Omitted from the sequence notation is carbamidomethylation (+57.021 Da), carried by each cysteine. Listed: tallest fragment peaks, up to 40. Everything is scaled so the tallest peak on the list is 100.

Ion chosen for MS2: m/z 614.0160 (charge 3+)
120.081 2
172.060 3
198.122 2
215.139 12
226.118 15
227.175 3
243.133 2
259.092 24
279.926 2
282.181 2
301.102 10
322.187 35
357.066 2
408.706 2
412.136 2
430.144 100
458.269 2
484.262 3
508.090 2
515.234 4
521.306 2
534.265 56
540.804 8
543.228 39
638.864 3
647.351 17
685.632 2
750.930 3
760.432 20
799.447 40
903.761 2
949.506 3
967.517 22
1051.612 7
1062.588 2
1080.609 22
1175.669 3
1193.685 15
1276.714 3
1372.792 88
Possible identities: unidentified
Neutral mass: 1839.026 Da

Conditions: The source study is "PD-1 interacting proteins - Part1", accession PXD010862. The analysed material came from Mus musculus. Short-term expanded CD4+ T cells were lysed in n-dodecyl-β-maltoside buffer. Affinity purification was on Strep-Tactin beads with D-biotin elution, then tryptic digestion. Analysis was on an Orbitrap Fusion Lumos using DDA HCD for the spectral library and SWATH-MS for quantification. Experimental condition: material: CD4+ effector T cells; extract: Strep-Tactin affinity purification of PD-1 complexes. Protease: trypsin. The instrument used was Orbitrap Fusion Lumos. Multiply charged fragments may be listed at their singly charged m/z, since the data were charge-deconvoluted.